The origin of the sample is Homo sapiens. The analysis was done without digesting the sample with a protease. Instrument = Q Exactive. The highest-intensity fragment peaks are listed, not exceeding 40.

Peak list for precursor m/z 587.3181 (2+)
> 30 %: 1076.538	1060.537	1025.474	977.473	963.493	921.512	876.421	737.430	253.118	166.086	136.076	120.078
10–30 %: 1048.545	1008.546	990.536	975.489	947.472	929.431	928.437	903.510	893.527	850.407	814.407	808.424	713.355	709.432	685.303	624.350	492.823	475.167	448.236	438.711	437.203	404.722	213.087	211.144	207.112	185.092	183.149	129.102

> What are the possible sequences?
LPIRQEPSSF, very high, 99%

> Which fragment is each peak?
166.086 -> y1; 253.118 -> y2; 437.203 -> y4; 850.407 -> y7; 963.493 -> y8; 1060.537 -> y9; 211.144 -> b2; 737.430 -> b6; 921.512 -> b8; 1008.546 -> b9; 903.510 -> b8-H2O; 990.536 -> b9-H2O; 183.149 -> a2; 709.432 -> a6; 185.092 -> int. PS; 624.350 -> int. PIRQE

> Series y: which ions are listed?
y1, y2, y4, y7, y8 and y9.